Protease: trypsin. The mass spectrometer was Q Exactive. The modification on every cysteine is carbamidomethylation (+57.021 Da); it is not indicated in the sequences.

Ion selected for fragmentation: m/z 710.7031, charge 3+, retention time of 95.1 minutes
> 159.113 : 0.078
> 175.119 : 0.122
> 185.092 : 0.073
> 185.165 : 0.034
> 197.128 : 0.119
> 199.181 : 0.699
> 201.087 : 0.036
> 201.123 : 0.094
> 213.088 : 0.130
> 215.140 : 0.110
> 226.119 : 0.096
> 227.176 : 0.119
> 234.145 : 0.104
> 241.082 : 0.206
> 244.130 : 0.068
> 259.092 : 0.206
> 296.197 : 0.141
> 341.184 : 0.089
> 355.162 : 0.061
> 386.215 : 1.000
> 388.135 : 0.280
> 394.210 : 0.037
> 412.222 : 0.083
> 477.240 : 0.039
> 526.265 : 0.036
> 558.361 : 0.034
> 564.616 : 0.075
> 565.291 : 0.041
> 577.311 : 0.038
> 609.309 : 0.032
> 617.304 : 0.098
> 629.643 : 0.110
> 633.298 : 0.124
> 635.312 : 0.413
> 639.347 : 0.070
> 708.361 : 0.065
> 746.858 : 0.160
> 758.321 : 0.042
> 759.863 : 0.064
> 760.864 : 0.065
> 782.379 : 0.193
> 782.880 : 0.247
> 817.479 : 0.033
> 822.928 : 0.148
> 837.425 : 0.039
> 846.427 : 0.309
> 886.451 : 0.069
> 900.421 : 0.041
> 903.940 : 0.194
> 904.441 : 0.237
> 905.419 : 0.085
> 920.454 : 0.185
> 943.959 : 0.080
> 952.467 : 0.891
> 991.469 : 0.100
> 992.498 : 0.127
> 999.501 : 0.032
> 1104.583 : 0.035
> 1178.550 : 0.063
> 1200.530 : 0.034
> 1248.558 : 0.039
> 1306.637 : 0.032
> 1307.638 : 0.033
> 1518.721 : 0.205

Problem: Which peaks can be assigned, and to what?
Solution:
| m/z | ion |
|---|---|
| 175.119 | y1 |
| 185.092 | int. PD-CO |
| 199.181 | a2 |
| 213.088 | int. PD |
| 227.176 | b2 |
| 244.130 | int. DK |
| 341.184 | int. PDK |
| 386.215 | y4 |
| 412.222 | int. PDKA |
| 526.265 | int. PDKAN |
| 633.298 | y11++ |
| 635.312 | y17+++ |
| 639.347 | int. PDKANL |
| 746.858 | y13++ |
| 758.321 | y7 |
| 782.379 | y14++ |
| 782.880 | y14++ iso1 |
| 837.425 | y15-H2O++ |
| 846.427 | y15++ |
| 903.940 | y16++ |
| 904.441 | y16++ iso1 |
| 943.959 | y17-NH3++ |
| 952.467 | y17++ |
| 1248.558 | y11-NH3 |

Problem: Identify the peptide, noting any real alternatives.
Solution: LIPDKANLGFRFPCDGPGR
Confidence: very strong, 99%